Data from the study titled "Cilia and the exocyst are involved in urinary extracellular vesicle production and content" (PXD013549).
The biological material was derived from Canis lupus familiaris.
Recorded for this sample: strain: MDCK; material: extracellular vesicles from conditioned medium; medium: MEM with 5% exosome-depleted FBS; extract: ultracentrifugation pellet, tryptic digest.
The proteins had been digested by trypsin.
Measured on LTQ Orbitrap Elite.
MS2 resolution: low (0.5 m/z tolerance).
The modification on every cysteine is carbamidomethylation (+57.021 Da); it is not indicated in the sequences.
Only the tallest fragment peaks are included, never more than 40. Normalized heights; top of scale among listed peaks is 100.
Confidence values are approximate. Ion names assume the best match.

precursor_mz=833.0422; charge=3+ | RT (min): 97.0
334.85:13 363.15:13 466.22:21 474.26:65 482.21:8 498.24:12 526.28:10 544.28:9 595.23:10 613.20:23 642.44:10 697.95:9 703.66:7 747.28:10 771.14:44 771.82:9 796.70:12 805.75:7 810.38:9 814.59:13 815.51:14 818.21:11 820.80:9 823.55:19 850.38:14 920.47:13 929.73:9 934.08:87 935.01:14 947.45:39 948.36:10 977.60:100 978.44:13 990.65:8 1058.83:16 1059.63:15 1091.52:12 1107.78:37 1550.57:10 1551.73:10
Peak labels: y4 = 466.22; y8 = 850.38; y9 = 947.45; y9^2+ = 474.26; y13^2+ = 703.66; y14^2+ = 747.28; y15^2+ = 820.80; y17^2+ = 934.08; y18^2+ = 977.60; y19^2+ = 1058.83; y20^2+ = 1107.78; y21^3+ = 771.14; b5 = 544.28; b10 = 1091.52; b14 = 1550.57; b4-18 = 363.15; b5-18 = 526.28; b6-18 = 613.20; b15-18^2+ = 815.51; y9 13C = 948.36; b14 13C = 1551.73
Call: EGPPYSPEFSSGWEPPATDPHGR, fairly confident
PTMs: none
Molecular formula: C112H153N29O37
Calculated monoisotopic mass: 2496.0982 Da
Precursor error: +2.6 ppm
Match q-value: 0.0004
Neutral mass: 2496.105 Da